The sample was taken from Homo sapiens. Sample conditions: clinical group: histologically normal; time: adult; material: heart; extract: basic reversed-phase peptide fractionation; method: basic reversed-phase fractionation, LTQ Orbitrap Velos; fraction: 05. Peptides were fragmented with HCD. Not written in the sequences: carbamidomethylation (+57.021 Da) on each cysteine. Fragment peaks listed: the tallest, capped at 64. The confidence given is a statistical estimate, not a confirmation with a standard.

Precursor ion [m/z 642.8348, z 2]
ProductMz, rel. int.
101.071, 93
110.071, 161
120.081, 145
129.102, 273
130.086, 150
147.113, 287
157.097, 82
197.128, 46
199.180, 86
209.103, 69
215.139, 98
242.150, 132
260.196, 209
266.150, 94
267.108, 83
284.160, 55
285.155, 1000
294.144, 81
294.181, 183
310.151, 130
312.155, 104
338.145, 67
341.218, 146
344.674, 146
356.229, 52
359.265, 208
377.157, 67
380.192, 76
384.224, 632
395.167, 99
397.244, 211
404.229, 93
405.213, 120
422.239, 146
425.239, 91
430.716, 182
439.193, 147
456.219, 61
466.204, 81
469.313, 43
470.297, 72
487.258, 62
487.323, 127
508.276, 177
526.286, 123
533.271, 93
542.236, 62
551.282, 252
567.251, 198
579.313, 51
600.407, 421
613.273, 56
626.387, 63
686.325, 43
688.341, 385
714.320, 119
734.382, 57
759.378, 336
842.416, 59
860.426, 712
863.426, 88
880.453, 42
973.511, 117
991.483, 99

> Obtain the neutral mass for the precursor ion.
1283.655 Da = 2 × (m/z − 1.00728).

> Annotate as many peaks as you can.
147.113  y1
294.181  y2
422.239  y3
551.282  y4
688.341  y5
344.674  y5(2+)
759.378  y6
380.192  y6(2+)
860.426  y7
430.716  y7(2+)
973.511  y8
487.258  y8(2+)
312.155  b3
425.239  b4
526.286  b5
734.382  b7
863.426  b8
991.483  b9
129.102  y1-H2O
130.086  y1-NH3
404.229  y3-H2O
405.213  y3-NH3
533.271  y4-H2O
842.416  y7-H2O
294.144  b3-H2O
508.276  b5-H2O
579.313  b6-H2O
284.160  a3
397.244  a4
197.128  int IT-H2O
209.103  int AH
215.139  int IT
267.108  int HE
310.151  int TAH
338.145  int AHE
377.157  int HEQ-H2O
395.167  int HEQ
439.193  int TAHE
466.204  int AHEQ
542.236  int HEQF
101.071  imm(Q)
110.071  imm(H)
120.081  imm(F)

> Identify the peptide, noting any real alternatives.
1) [Gln->pyro-Glu]-QSLITAHEQFK 99%

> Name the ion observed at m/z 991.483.
The ion at m/z 991.483 is b9, corresponding to the first 9 residues (QSLITAHEQ), charge 1+.